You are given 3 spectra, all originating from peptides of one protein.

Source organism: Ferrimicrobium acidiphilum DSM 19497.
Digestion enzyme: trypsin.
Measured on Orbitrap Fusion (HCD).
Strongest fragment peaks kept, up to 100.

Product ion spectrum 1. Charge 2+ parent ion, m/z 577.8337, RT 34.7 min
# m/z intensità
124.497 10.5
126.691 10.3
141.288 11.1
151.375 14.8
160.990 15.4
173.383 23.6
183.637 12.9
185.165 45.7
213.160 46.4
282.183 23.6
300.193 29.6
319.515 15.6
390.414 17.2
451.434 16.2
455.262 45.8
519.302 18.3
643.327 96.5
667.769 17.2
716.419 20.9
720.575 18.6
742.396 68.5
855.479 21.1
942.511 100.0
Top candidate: VLSLVGMPNPK
P(correct): 0.99
Other candidates: none
Assigned peaks: 185.165 a(2); 213.160 b(2); 282.183 b(3)-H2O; 300.193 b(3); 455.262 y(4); 643.327 y(6); 742.396 y(7); 855.479 y(8); 942.511 y(9)

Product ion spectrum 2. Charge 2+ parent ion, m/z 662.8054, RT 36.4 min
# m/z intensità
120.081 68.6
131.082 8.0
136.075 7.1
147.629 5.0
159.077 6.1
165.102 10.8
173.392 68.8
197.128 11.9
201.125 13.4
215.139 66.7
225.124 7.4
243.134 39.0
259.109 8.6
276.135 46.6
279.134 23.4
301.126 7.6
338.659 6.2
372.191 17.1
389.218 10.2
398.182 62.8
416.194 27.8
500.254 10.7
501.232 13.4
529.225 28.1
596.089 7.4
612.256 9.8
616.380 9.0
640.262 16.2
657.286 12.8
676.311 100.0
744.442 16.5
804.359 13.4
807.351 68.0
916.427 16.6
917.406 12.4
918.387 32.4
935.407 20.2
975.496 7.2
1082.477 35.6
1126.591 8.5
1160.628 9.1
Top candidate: ELFQMPYHPY
P(correct): 0.99
Other candidates: none
Assigned peaks: 120.081 immonium F; 136.075 immonium Y; 215.139 a(2); 225.124 b(2)-H2O; 243.134 b(2); 276.135 FQ internal; 279.134 y(2); 338.659 y(5) 2+; 372.191 b(3)-H2O; 389.218 LFQ internal; 398.182 y(3)-H2O; 416.194 y(3); 500.254 b(4)-H2O; 501.232 b(4)-NH3; 529.225 MPYH internal; 676.311 y(5); 807.351 y(6); 918.387 y(7)-NH3; 935.407 y(7); 1082.477 y(8)

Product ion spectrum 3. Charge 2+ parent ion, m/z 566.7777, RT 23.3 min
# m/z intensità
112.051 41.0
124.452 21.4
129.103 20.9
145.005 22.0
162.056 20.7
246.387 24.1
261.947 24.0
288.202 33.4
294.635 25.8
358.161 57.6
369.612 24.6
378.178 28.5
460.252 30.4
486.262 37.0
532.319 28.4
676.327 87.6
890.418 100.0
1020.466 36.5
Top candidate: LEDVTDGDIR
P(correct): 0.99
Other candidates: none
Assigned peaks: 288.202 y(2); 358.161 b(3); 460.252 y(4); 676.327 y(6); 890.418 y(8)

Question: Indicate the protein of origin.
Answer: Glutathione import ATP-binding protein GsiA (gsiA2, A0A0D8FYC1).

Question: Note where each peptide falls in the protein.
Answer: VLSLVGMPNPK (134-144), ELFQMPYHPY (240-249), LEDVTDGDIR (407-416).

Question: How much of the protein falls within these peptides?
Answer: Sequence coverage is 5% (31 of 679 residues).